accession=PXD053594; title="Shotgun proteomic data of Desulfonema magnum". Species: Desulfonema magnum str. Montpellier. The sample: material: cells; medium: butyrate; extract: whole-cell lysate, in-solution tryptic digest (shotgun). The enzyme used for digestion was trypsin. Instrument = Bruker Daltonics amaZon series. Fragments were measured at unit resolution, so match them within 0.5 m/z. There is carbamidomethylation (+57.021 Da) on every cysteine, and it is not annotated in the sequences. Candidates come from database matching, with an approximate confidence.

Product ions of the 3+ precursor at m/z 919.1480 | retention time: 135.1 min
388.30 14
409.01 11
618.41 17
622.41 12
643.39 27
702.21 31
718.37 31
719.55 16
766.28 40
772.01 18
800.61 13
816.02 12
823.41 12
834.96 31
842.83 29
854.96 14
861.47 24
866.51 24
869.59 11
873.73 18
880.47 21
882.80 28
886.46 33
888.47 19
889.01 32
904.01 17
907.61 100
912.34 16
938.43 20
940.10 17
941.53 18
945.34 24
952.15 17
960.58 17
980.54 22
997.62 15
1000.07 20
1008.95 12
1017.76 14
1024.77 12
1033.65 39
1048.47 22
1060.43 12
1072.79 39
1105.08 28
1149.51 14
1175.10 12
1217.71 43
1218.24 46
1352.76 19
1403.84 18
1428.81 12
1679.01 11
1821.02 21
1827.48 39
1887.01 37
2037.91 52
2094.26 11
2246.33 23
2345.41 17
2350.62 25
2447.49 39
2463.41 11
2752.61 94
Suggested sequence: GHDVTVMEAFHKPGGVLVYGIPEFR [0.99]
Elemental formula: C127H191N33O34S | Theoretical neutral mass: 2754.3952 Da | Error: +9.8 ppm | Cleavages seen: 13 of 24 | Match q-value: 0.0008 | Protein's organism: Desulfonema magnum | Order taken from the database: G1-V4, V6-M7, A9-F10, P13-L17, I21-E23
Explained peaks:
388.30 14 none
409.01 11 b4+
618.41 17 none
622.41 12 none
643.39 27 y5-H2O+
702.21 31 y13++
718.37 31 y6+
719.55 16 y6+ 13C
766.28 40 y14++
772.01 18 none
800.61 13 none
816.02 12 none
823.41 12 none
834.96 31 y15++
842.83 29 none
854.96 14 none
861.47 24 b24+++
866.51 24 none
869.59 11 b8+
873.73 18 none
880.47 21 none
882.80 28 none
886.46 33 none
888.47 19 b17++
889.01 32 none
904.01 17 none
907.61 100 none
912.34 16 a9+
938.43 20 b18++
940.10 17 none
941.53 18 none
945.34 24 none
952.15 17 none
960.58 17 none
980.54 22 y8+
997.62 15 none
1000.07 20 none
1008.95 12 y18++
1017.76 14 none
1024.77 12 none
1033.65 39 none
1048.47 22 b20++
1060.43 12 none
1072.79 39 none
1105.08 28 none
1149.51 14 none
1175.10 12 none
1217.71 43 b23++
1218.24 46 none
1352.76 19 b12+
1403.84 18 y13+
1428.81 12 none
1679.01 11 none
1821.02 21 none
1827.48 39 none
1887.01 37 y17+
2037.91 52 b19+
2094.26 11 none
2246.33 23 y20+
2345.41 17 none
2350.62 25 none
2447.49 39 none
2463.41 11 none
2752.61 94 none